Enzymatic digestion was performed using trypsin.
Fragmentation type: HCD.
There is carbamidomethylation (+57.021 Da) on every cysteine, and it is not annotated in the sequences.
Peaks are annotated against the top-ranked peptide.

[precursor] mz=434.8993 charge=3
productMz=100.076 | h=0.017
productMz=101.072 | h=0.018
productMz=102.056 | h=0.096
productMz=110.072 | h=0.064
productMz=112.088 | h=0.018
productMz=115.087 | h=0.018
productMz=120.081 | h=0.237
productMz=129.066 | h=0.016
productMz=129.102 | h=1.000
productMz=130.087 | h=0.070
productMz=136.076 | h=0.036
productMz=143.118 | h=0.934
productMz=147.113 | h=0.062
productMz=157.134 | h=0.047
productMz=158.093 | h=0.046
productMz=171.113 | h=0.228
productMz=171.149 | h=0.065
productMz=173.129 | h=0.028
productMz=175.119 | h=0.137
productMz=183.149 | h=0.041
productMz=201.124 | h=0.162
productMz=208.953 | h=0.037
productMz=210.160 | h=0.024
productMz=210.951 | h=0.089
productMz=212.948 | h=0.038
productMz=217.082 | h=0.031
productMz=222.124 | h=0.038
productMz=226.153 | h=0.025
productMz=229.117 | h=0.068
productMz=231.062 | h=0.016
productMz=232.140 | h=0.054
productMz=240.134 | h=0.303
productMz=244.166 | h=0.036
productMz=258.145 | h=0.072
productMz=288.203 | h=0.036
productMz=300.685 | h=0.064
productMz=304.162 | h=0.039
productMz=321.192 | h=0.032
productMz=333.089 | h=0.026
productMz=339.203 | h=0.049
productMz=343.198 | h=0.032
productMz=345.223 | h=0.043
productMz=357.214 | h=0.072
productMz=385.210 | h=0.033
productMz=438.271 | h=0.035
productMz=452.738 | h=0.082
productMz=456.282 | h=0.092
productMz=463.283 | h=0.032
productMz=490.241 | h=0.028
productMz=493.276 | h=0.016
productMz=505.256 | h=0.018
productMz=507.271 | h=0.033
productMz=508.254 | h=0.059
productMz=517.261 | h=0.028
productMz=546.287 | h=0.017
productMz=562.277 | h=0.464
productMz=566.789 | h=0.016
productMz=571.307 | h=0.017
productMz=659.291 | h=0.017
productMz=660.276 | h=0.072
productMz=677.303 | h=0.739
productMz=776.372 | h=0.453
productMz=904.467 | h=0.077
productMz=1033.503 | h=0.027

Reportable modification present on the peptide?
Yes. On the peptide: deamidation on N7.

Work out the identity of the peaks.
175.119,y1
232.140,y2
345.223,y3
505.256,y4
562.277,y5
677.303,y6
776.372,y7
904.467,y8
452.738,y8²⁺
1033.503,y9
517.261,y9²⁺
566.789,y10²⁺
171.113,b2
158.093,y1-NH3
660.276,y6-NH3
508.254,y9-H2O²⁺
143.118,a2
201.124,VE-CO internal
229.117,VE internal
240.134,EK-H2O internal
258.145,EK internal
333.089,N[+0.9840]GC internal
339.203,VEK-H2O internal
343.198,KVN[+0.9840] internal
357.214,VEK internal
456.282,VVEK internal
102.056,imm E
112.088,imm R-NH3

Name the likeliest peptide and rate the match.
AVVEKVN[+0.9840]GCLGR
Chance of being right: 99%
Competing matches: none in contention

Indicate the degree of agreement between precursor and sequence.
The computed m/z is 434.8993; the error is therefore -0.1 ppm.

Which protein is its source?
Nesprin-3 (SYNE3, Q6ZMZ3), residues 238 to 249.